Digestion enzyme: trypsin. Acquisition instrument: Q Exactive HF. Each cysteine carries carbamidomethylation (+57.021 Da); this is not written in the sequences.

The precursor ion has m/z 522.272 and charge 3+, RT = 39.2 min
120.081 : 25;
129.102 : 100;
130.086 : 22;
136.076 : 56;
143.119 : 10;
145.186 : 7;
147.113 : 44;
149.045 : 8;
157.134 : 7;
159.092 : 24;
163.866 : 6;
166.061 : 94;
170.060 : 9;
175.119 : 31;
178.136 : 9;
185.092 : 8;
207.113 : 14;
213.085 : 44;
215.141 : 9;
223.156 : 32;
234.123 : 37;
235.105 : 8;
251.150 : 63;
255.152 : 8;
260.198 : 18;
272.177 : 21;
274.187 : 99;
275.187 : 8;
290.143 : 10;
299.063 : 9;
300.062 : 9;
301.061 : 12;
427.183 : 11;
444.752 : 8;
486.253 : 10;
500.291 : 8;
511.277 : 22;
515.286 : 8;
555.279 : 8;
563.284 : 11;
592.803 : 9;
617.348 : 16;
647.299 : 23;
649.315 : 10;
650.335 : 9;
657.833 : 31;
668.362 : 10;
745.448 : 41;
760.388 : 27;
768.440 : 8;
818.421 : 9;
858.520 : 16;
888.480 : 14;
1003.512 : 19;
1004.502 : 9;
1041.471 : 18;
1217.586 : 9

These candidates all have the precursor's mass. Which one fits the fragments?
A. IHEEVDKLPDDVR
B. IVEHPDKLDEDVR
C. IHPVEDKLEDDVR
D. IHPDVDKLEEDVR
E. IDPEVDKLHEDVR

D fits best. Match counts for b and y ions: 4 for A, 2 for B, 5 for C, 9 for D and 2 for E.

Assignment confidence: high
Peak annotations:
| m/z | ion |
|---|---|
| 175.119 | y1+ |
| 223.156 | a2+ |
| 251.150 | b2+ |
| 274.187 | y2+ |
| 427.183 | PDVD internal |
| 486.253 | DKLE internal |
| 555.279 | PDVDK internal |
| 647.299 | y5+ |
| 649.315 | y11-NH3++ |
| 657.833 | y11++ |
| 668.362 | PDVDKL internal |
| 760.388 | y6+ |
| 888.480 | y7+ |
| 1003.512 | y8+ |
| 1217.586 | y10+ |